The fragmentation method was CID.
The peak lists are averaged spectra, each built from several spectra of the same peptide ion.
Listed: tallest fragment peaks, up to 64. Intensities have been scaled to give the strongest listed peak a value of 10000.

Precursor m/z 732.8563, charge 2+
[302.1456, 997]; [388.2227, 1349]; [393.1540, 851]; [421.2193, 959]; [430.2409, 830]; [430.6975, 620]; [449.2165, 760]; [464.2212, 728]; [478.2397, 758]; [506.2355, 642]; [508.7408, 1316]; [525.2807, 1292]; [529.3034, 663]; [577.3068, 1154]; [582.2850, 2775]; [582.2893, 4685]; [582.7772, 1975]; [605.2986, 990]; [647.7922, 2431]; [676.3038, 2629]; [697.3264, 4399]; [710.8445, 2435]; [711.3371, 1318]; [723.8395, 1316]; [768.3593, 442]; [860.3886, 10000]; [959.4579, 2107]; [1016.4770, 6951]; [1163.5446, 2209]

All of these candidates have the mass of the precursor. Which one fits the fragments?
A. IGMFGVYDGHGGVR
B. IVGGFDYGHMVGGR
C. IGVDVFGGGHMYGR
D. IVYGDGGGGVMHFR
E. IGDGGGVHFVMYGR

Candidate A: IGMFGVYDGHGGVR. Matching the b and y ions to the spectrum gives 16 for A, 2 for B, 2 for C, 4 for D and 2 for E.

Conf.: 0.99
Ion assignments:
y4: 388.2227
y5: 525.2807
y7: 697.3264
y8: 860.3886
y8++: 430.6975
y9: 959.4579
y10: 1016.4770
y10++: 508.7408
y11: 1163.5446
y12++: 647.7922
y13++: 676.3038
b3: 302.1456
b4: 449.2165
b5: 506.2355
b6: 605.2986
b7: 768.3593
a4: 421.2193
a5: 478.2397
a6: 577.3068
precursor-H2O++: 723.8395
int GMFG: 393.1540